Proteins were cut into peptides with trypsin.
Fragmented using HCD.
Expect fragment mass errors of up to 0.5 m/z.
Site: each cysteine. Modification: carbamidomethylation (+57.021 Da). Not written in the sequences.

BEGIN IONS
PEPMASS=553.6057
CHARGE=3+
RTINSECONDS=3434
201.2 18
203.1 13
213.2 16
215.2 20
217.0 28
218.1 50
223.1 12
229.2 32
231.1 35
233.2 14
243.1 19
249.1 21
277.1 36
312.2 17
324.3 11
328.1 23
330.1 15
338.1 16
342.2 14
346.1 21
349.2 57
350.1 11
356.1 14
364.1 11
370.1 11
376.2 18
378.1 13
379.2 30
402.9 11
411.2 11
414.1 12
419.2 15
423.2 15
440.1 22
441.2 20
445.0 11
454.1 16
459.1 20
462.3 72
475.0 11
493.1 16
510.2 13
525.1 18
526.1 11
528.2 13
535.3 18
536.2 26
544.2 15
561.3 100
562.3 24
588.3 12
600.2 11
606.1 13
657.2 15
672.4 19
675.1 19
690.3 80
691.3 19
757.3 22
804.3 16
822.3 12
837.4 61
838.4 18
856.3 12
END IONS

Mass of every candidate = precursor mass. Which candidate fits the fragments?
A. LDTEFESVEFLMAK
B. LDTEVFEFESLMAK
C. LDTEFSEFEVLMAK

(C)

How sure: firm
What each peak is: y5 at 561.3; y6 at 690.3; y4 at 462.3; y7 at 837.4; y3 at 349.2; y2 at 218.1; b2 at 229.2; y5 iso1 at 562.3; b4 at 459.1; y6 iso1 at 691.3; y6-H2O at 672.4; a2 or y2-NH3 at 201.2; y7 iso1 at 838.4; b3 at 330.1; y7(2+) at 419.2; b5-H2O at 588.3; b7 at 822.3; y3 iso1 at 350.1